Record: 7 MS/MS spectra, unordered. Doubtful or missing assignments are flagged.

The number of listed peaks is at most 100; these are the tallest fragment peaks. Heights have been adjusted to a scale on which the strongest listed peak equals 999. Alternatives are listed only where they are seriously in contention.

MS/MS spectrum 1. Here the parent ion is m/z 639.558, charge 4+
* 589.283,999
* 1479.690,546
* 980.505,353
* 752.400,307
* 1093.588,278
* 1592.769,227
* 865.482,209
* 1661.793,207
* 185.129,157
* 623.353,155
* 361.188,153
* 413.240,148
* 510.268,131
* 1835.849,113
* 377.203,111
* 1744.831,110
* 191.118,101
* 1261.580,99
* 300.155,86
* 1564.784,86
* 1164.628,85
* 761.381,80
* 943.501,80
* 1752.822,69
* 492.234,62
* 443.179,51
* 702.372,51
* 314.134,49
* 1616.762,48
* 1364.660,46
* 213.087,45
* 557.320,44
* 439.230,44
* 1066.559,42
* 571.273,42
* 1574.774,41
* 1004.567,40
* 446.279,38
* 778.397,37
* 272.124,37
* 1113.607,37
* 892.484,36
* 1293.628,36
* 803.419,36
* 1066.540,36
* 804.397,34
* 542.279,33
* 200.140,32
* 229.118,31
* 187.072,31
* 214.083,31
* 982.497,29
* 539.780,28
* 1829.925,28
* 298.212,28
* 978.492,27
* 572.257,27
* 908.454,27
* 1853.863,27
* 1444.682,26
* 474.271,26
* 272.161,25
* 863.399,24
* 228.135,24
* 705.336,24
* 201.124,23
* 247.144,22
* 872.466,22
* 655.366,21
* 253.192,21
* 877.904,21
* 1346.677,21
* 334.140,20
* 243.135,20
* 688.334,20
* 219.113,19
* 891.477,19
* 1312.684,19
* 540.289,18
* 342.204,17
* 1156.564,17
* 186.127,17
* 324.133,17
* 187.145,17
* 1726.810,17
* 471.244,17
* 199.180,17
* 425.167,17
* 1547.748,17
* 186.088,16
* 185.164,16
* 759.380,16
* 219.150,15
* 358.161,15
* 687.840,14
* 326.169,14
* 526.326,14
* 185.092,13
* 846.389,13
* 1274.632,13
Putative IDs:
#1 AFDEK(+57.02)LFTFHADIC(+57.02)TLPDTEK (0.60)
#2 AFDE(+57.02)KLFTFHADIC(+57.02)TLPDTEK (0.10)
Assigned peaks, taking the likeliest candidate: 191.118 is a2, 219.113 is b2, 300.155 is int ADI, 314.134 is int PDT, 324.133 is int HAD, 326.169 is int LPD, 334.140 is b3, 377.203 is y3, 443.179 is int PDTE, 446.279 is int K(+57.02)LF, 492.234 is y4, 571.273 is y5-H2O, 572.257 is y5-NH3, 589.283 is y5, 702.372 is y6, 761.381 is b6, 803.419 is y7, 908.454 is b7, 1156.564 is b9, 1293.628 is b10, 1346.677 is b11-H2O, 1364.660 is b11, 1479.690 is b12, 1564.784 is a13, 1574.774 is b13-H2O, 1592.769 is b13, 1752.822 is b14, 1835.849 is b15-H2O, 1853.863 is b15

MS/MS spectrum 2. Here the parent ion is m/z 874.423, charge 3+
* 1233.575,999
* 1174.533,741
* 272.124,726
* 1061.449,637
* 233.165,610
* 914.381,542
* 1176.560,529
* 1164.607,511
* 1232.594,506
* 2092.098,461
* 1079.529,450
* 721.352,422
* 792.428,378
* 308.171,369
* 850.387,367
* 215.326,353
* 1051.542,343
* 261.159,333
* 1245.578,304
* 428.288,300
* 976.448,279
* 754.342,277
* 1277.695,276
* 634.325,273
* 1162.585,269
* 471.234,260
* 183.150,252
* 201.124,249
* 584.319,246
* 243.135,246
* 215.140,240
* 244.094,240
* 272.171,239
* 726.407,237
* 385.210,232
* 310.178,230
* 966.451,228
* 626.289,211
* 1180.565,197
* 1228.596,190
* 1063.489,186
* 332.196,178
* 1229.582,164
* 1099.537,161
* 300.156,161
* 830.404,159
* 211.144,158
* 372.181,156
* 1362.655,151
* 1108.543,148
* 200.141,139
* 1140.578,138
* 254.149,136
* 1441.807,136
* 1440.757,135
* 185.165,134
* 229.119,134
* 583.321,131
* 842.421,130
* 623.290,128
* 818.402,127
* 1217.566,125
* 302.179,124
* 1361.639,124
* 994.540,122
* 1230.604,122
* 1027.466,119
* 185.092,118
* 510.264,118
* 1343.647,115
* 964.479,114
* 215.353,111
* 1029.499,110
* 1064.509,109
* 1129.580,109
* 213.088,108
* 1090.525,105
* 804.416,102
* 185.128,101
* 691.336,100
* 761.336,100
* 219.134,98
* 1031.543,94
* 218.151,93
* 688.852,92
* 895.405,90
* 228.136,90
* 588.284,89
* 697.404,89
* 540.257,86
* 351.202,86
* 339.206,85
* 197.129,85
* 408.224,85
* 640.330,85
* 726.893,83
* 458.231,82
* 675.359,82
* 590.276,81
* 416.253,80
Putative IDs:
#1 LHIAQ(+0.98)DINQDNLALFC(+57.02)QSYNSR (0.70)
#2 LHIAQDINQDNLALFC(+57.02)QSYNSR picked at isotope +1 (0.05)
Assigned peaks, taking the likeliest candidate: 623.290 is y10(2+), 626.289 is y5, 688.852 is b12(2+), 754.342 is y6, 792.428 is b7, 914.381 is y7, 1061.449 is y8, 1174.533 is y9, 1180.565 is b20(2+), 1245.578 is y10

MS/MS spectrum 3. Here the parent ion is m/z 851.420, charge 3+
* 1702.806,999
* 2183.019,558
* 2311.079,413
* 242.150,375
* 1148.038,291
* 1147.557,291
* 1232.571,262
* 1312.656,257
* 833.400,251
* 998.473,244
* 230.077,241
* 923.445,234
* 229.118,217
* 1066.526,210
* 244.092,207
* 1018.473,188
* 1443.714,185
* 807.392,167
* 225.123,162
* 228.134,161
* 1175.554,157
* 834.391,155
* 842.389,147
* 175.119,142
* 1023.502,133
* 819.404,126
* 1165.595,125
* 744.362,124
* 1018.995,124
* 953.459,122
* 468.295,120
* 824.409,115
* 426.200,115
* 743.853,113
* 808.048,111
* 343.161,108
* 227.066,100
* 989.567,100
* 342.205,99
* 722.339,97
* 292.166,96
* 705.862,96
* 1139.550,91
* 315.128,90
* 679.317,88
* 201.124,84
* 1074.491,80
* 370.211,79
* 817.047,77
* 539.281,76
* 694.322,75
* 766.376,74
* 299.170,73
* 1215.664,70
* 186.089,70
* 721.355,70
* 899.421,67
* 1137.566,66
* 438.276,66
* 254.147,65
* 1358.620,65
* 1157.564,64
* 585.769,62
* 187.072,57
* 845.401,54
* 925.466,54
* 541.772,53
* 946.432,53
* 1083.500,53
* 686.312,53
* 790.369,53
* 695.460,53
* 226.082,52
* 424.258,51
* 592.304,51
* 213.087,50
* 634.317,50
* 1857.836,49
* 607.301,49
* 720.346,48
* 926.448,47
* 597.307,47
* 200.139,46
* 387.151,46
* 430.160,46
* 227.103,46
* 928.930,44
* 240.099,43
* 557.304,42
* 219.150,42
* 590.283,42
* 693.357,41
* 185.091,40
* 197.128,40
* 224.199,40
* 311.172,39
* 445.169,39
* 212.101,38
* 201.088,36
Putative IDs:
#1 LQQFFNHH(+57.02)MFVLEQEEYKK (0.65)
#2 LQQFFNH(+57.02)HMFVLEQEEYKK (0.05)
Assigned peaks, taking the likeliest candidate: 225.123 is b2-NH3, 242.150 is b2, 370.211 is b3, 387.151 is int EQE, 438.276 is y3, 679.317 is y5-NH3, 694.322 is b10(2+), 743.853 is b11(2+), 807.392 is y6-NH3, 819.404 is y12(2+), 824.409 is y6, 845.401 is parent-H2O(3+), 953.459 is y7, 1018.473 is y15(2+), 1066.526 is y8, 1083.500 is y16-NH3(2+), 1147.557 is y17-NH3(2+), 1165.595 is y9, 1312.656 is y10, 1443.714 is y11, 2183.019 is y16, 2311.079 is y17

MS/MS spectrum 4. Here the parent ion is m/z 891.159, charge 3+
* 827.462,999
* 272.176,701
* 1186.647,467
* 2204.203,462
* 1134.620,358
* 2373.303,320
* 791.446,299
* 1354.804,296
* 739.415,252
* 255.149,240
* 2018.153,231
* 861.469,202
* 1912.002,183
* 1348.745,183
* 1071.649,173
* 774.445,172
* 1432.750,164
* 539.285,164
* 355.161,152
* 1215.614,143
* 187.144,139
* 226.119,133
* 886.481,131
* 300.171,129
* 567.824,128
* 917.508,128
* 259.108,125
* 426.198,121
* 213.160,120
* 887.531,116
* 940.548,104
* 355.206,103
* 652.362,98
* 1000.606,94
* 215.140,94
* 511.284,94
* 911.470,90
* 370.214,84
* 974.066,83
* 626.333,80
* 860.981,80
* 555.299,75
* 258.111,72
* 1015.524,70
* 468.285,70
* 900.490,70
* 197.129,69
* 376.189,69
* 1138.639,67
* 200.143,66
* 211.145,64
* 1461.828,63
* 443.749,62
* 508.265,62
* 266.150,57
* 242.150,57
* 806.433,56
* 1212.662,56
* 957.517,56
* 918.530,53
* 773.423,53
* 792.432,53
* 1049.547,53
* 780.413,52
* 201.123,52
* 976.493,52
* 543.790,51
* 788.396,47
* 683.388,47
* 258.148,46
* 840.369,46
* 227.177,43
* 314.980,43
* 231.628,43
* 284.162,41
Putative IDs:
#1 WLPAGEALLQMITIH(+57.02)LPSPVTAQK (0.40)
Assigned peaks: 187.144 is int IT-CO, 197.129 is int PV, 201.123 is int VT, 211.145 is int LP, 215.140 is int IT, 226.119 is int PAG, 227.177 is int LL, 242.150 is int LQ, 258.111 is int AGE, 258.148 is y2-NH3, 266.150 is int SPV-H2O, 272.176 is a2, 284.162 is int SPV, 300.171 is b2, 355.161 is int PAGE, 426.198 is int PAGEA, 539.285 is int PAGEAL, 567.824 is y10(2+), 827.462 is y8, 860.981 is y15(2+), 917.508 is y16(2+), 940.548 is y9, 974.066 is y17(2+), 1134.620 is y10, 1186.647 is y22(2+), 1348.745 is y12, 1461.828 is y13, 2018.153 is y18, 2204.203 is y20

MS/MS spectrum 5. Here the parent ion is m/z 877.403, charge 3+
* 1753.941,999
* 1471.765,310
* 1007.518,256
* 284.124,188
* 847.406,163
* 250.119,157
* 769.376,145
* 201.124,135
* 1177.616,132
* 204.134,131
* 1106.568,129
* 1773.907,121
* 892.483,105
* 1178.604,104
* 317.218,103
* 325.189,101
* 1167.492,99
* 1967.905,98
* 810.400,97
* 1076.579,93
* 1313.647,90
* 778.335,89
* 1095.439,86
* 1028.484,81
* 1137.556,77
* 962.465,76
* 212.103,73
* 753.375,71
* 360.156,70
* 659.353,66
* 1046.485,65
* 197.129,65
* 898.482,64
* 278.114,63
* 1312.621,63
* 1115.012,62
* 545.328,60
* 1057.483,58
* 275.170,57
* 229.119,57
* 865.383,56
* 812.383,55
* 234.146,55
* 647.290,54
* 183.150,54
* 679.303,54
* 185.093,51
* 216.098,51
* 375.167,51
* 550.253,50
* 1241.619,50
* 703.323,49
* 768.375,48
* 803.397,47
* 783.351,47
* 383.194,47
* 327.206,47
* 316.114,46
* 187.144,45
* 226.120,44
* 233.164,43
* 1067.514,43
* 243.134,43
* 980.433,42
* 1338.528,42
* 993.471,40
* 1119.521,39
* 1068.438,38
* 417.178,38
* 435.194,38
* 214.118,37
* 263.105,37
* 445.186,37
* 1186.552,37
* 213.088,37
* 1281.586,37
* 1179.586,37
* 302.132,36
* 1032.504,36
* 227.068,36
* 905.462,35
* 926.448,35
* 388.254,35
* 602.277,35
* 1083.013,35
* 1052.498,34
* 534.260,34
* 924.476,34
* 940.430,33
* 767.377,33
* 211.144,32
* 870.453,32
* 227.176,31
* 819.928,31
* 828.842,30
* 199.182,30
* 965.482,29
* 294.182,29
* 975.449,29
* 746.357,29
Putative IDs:
#1 ATEVNM(+15.99)SWASFNHGDC(+57.02)FILDLGK picked at isotope +2 (0.85)
Molecular formula: C115H170N30O37S2; Explained intensity: 13%; Protein's organism: Danio rerio
Assigned peaks: 204.134 is y2, 284.124 is b3-H2O, 302.132 is b3, 317.218 is y3, 383.194 is b4-H2O, 545.328 is y5, 768.375 is y13(2+), 847.406 is y15(2+), 940.430 is y16(2+), 975.449 is y17-NH3(2+), 1057.483 is y18(2+), 1137.556 is y10

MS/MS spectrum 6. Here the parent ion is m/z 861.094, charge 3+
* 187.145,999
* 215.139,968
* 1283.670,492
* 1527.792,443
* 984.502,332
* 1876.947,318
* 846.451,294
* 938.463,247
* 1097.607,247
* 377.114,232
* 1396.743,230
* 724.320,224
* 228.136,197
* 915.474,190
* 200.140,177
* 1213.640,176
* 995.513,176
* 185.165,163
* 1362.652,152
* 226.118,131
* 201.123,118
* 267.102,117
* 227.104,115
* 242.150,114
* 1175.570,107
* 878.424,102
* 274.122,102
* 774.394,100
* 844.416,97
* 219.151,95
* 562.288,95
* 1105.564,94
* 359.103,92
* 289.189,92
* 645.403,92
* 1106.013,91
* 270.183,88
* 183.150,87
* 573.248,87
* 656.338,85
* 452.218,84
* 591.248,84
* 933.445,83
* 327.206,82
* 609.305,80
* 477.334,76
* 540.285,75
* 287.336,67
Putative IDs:
#1 TLC(+57.02)SEINAYMLADMAHISGLVAAK picked at isotope +2 (0.85)
Molecular formula: C111H183N29O35S3; Explained intensity: 49%; Protein's organism: Danio rerio
Assigned peaks: 187.145 is a2, 200.140 is y2-H2O, 201.123 is y2-NH3, 215.139 is b2, 242.150 is int VAA, 274.122 is int LC(+57.02), 289.189 is y3, 591.248 is b5, 645.403 is y7, 938.463 is y18(2+), 1097.607 is y11, 1283.670 is y13, 1396.743 is y14, 1527.792 is y15

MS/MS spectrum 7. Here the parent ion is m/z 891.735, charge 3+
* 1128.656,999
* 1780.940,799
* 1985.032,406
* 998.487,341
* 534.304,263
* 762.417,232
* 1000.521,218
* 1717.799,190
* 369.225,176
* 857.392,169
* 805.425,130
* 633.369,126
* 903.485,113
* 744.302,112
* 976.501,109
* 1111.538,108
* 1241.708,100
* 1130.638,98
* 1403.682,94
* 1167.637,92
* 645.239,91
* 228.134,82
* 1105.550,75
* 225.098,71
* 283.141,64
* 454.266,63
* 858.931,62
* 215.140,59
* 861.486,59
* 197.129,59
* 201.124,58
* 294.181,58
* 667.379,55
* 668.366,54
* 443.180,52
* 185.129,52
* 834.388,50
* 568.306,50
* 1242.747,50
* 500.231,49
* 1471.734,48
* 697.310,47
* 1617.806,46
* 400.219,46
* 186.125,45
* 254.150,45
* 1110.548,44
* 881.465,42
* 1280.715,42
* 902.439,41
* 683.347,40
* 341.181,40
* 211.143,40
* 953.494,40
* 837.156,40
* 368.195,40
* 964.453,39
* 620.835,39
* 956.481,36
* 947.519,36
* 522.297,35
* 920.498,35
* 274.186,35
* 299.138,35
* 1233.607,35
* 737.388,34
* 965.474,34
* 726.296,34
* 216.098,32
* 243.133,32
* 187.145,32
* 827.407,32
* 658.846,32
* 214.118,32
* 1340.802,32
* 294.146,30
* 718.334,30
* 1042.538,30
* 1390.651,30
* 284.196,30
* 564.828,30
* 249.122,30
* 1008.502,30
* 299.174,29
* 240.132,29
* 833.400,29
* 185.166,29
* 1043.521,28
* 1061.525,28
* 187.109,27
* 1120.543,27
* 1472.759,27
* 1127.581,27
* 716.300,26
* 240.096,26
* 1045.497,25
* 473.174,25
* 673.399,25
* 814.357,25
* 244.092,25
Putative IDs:
#1 ALVFELC(+57.02)C(+57.02)NDDTEEDVEVPYVR picked at isotope +1 (0.90)
Molecular formula: C114H174N28O42S2; Explained intensity: 12%; Protein's organism: Danio rerio
Assigned peaks: 185.129 is b2, 274.186 is y2, 284.196 is b3, 534.304 is y4, 633.369 is y5, 673.399 is b6, 762.417 is y6, 861.486 is y7, 976.501 is y8, 1105.550 is y9

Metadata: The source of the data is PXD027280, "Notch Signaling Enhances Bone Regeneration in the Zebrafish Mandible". Species of origin: Danio rerio. Cleavage enzyme: trypsin. Mass spectrometer used: Q Exactive HF. Multiply charged fragments may be listed at their singly charged m/z, since the data were charge-deconvoluted.